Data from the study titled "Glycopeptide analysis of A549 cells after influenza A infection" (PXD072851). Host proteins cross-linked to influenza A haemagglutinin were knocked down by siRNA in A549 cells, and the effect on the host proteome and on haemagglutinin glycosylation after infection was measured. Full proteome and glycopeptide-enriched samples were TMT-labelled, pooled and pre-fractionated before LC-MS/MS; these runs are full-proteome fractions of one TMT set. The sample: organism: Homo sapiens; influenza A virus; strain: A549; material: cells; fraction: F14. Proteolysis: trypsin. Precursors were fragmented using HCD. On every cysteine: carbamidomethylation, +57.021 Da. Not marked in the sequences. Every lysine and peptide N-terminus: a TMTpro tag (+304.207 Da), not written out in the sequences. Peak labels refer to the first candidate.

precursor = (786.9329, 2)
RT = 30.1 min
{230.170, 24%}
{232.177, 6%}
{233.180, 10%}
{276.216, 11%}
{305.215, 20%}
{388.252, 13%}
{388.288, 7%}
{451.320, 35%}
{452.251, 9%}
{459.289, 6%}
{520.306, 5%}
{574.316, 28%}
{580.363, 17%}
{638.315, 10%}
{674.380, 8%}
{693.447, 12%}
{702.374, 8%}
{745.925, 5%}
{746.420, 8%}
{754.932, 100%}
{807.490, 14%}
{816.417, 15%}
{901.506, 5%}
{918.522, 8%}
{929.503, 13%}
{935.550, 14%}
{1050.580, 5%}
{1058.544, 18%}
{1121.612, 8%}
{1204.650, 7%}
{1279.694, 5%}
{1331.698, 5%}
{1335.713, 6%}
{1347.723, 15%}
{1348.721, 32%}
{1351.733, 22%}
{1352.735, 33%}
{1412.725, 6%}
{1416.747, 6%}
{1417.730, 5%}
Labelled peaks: 451.320: y1 +K; 580.363: y2 +E; 693.447: y3 +L; 807.490: y4 +N; 935.550: y5 +Q; 1050.580: y6 +D; 1121.612: y7 +A; 452.251: b1 +M(+15.99); 638.315: b3 +AD; 918.522: y5-NH3; 459.289: b2-CH4SO; 574.316: b3-CH4SO; 702.374: b4-CH4SO; 816.417: b5-CH4SO; 929.503: b6-CH4SO; 1058.544: b7-CH4SO; 754.932: precursor-CH4SO(2+); 305.215: whole tag
Proposed peptides:
#1 M(+15.99)ADQNLEK, very strong, 99%
Mods: oxidation on M1 | Monoisotopic mass: 1571.8474 Da | Precursor mass error: +2.4 ppm | Matched intensity: 58% | Bonds covered: 7 of 7 | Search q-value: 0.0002 | Organism: Homo sapiens | Measured neutral mass: 1571.851 Da | Stretches of unproven order: none